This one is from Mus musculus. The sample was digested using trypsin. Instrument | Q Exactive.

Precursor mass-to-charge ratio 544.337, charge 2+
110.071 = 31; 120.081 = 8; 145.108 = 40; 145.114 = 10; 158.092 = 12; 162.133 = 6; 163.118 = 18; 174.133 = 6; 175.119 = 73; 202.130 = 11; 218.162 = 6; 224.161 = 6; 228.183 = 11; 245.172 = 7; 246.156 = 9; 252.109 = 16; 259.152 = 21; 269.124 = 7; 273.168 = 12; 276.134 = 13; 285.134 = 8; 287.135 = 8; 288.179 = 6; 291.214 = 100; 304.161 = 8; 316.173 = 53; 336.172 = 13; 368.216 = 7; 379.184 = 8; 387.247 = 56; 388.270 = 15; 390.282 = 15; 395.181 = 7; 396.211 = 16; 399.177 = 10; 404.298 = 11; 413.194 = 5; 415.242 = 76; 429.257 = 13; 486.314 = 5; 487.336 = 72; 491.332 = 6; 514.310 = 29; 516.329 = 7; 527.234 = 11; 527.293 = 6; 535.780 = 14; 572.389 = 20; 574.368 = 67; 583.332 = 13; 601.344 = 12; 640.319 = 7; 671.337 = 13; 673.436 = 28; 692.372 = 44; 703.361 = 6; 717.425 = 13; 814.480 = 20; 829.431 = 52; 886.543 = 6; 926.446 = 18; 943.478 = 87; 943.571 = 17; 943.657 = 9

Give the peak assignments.
291.214 y1 +K[iTRAQ4plex]
390.282 y2 +V
487.336 y3 +P
574.368 y4 +S
673.436 y5 +V
886.543 y7 +NV
202.130 b1 +[iTRAQ4plex]-G
316.173 b2 +N
415.242 b3 +V
514.310 b4 +V
601.344 b5 +S
583.332 b5-H2O
174.133 a1
288.179 a2
387.247 a3
486.314 a4
145.108 cleaved tag

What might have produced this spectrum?
- [iTRAQ4plex]-GNVVSPVK[iTRAQ4plex] - near certain, 99%